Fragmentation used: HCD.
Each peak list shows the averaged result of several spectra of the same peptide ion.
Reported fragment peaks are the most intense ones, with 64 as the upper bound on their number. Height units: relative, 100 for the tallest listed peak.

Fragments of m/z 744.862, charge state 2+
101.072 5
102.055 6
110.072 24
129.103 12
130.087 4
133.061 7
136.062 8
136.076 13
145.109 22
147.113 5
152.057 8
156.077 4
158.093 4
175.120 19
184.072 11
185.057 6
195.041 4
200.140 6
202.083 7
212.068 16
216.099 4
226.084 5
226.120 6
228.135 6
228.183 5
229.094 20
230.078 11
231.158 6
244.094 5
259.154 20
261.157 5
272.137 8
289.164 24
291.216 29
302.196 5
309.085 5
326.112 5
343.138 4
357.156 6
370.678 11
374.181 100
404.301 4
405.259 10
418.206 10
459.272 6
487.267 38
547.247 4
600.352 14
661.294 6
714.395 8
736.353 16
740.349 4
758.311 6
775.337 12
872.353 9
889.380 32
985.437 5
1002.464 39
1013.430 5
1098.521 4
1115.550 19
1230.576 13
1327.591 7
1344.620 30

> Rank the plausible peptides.
(+144.10)-NDILNNNEENR
Estimated probability: 0.99

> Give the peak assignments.
102.06  immonium E
145.11  intact tag
158.09  y1-NH3
175.12  y1
200.14  internal LN-CO
216.10  internal NE-CO
226.08  internal NE-H2O
228.14  internal LN
229.09  internal NN
231.16  a1
244.09  internal NE
259.15  b1
272.14  y2-NH3
289.16  y2
343.14  internal NNN
357.16  b2-NH3
374.18  b2
418.21  y3
459.27  a3
487.27  b3
547.25  y4
600.35  b4
661.29  y5
714.40  b5
736.35  p-NH3²⁺
758.31  y6-NH3
775.34  y6
872.35  y7-NH3
889.38  y7
985.44  y8-NH3
1002.46  y8
1098.52  y9-NH3
1115.55  y9
1230.58  y10

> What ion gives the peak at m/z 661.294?
That's y5 at m/z 661.294, in other words the last 5 residues (NEENR), charge 1+.

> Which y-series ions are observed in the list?
y1, y2, y3, y4, y5, y6, y7, y8, y9 and y10.

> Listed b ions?
b1, b2, b3, b4 and b5.